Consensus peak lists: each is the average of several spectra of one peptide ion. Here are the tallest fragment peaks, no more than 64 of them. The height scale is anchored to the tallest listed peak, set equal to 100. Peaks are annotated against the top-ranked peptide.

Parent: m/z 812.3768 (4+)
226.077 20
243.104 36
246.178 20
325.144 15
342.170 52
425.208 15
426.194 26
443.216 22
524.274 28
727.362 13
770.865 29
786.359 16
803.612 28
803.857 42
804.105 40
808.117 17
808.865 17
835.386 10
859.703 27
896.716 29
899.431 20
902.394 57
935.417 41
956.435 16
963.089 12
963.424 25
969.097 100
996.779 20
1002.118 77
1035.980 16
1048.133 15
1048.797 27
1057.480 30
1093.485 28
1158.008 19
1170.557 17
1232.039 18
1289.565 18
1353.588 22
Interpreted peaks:
| m/z | ion |
|---|---|
| 226.08 | b2-NH3 |
| 243.10 | b2 |
| 246.18 | y2 |
| 325.14 | b3-NH3 |
| 342.17 | b3 |
| 425.21 | b4-H2O |
| 426.19 | b4-NH3 |
| 443.22 | b4 |
| 524.27 | b5-H2O |
| 727.36 | y6 |
| 770.87 | y13^2+ |
| 808.12 | prec-NH3^4+ |
| 835.39 | y14^2+ |
| 859.70 | y22^3+ |
| 899.43 | y15^2+ |
| 902.39 | b16^2+ |
| 935.42 | y24^3+ |
| 956.44 | y8 |
| 969.10 | y25^3+ |
| 1002.12 | y26^3+ |
| 1035.98 | y18^2+ |
| 1057.48 | y9 |
| 1093.49 | y19^2+ |
| 1158.01 | y20^2+ |
| 1170.56 | y10 |
Top candidate: NQVTVQDFEDSDAKEPC(cam)ILTNDHQTDVK
Confidence: near certain, 99%
Competing matches: none found
Modifications: carbamidomethylation on C17; Elemental formula: C135H212N38O53S; Calculated monoisotopic mass: 3245.4783 Da; Intensity explained: 70%; Backbone bonds with an ion: 16 of 27; Residues whose order the peaks leave open: N1-Q2, V5-Q6, D7-F8, S11-A13, C17-I18, N21-D22, H23-D26, V27-K28

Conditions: The material is from Zea mays. Frag. method: CID.